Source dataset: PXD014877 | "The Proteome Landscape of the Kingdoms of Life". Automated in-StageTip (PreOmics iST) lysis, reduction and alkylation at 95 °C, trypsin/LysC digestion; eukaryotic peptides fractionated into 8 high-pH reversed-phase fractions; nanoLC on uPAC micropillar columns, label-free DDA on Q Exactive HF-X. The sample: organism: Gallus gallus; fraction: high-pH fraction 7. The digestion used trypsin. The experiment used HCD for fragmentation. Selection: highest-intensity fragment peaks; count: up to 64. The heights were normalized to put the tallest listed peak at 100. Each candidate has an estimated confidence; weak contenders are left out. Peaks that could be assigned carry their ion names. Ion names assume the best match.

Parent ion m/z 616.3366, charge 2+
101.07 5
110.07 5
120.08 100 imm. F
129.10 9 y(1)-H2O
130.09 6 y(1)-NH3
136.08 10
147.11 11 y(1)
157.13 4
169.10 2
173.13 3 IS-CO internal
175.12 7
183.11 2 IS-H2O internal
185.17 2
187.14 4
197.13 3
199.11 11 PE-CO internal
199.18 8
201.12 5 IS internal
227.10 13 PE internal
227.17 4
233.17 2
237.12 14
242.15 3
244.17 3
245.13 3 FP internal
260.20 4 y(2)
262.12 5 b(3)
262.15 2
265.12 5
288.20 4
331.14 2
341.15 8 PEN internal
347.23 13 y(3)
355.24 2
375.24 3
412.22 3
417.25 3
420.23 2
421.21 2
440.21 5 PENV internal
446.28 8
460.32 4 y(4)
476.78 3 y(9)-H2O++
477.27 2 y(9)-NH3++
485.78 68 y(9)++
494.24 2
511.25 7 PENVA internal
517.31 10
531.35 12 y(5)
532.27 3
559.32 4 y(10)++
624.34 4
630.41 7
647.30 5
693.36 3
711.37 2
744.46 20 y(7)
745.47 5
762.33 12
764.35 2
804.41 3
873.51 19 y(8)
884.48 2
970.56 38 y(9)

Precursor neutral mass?
1230.659 Da, from (m/z − 1.00728) × 2.

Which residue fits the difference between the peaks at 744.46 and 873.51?
Observed 129.05, residue mass 129.04, matched to glutamate (E).

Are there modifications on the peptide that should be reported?
No modification to report.

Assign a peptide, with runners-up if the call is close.
GGFPENVAISLK
Confidence in the match: 99%